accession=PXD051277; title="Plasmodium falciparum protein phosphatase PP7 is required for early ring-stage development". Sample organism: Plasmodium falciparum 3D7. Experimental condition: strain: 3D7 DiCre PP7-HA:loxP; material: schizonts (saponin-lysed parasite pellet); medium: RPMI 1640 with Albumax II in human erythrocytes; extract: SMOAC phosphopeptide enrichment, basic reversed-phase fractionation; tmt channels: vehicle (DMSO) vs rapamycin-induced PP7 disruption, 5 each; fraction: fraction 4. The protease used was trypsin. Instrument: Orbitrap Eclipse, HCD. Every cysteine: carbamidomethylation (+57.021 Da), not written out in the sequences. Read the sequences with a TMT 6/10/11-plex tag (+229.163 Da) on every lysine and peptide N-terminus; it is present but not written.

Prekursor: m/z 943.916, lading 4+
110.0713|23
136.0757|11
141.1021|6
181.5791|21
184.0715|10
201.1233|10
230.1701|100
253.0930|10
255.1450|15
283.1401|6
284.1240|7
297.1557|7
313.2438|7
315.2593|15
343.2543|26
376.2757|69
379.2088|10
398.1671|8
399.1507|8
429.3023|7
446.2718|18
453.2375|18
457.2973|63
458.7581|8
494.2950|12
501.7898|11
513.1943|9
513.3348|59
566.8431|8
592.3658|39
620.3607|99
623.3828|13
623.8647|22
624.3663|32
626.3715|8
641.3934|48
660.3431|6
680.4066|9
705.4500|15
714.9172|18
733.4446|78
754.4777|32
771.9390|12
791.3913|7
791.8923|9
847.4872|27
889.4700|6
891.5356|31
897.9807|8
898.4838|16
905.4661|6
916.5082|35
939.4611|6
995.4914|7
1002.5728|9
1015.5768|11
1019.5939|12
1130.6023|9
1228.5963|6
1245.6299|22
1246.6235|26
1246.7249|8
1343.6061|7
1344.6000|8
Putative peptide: INYINS[Phospho]VDDINNS[Phospho]S[Phospho]NNS[Phospho]INIQHIQHK
Estimated confidence: very strong
Mods: phosphorylation on S6, phosphorylation on S13, phosphorylation on S14 and phosphorylation on S17
Formula: C142[13C]8H244N42[15N]2O61P4
Calculated mass: 3771.6503 Da
Intensity explained: 81%
Bond coverage: 15 of 25
Protein: Major facilitator superfamily-related transporter, putative (PF3D7_0312500, O77343)
Order not shown by the fragments: S6-D9, I10-S17
Fragment matches: tag ion 230.1701; b3 620.3607; b4 733.4446; y1 376.2757; b2 457.2973; y2 513.3348; y3 641.3934; a3 592.3658; b6-H3PO4 916.5082; y4 754.4777; y3-NH3 624.3663; y5 891.5356; b5 847.4872; b1 343.2543; b9-H3PO4 isotope 1246.6235; imm(H) 110.0713; y8(2+) 623.8647; b9-H3PO4 1245.6299; y10-H3PO4(2+) 714.9172; y5(2+) 446.2718; a1 315.2593; a4 705.4500; y3-H2O 623.3828; y11-H3PO4(2+) 771.9390; y6 1019.5939; imm(Y) 136.0757; y6-NH3(2+) 501.7898; b7-H3PO4 1015.5768; int IQH 379.2088; y9(2+) 680.4066; y6-NH3 1002.5728; b8-H3PO4 1130.6023; b9 isotope 1344.6000; y7(2+) 566.8431; y8 1246.7249; b9 1343.6061; a2 429.3023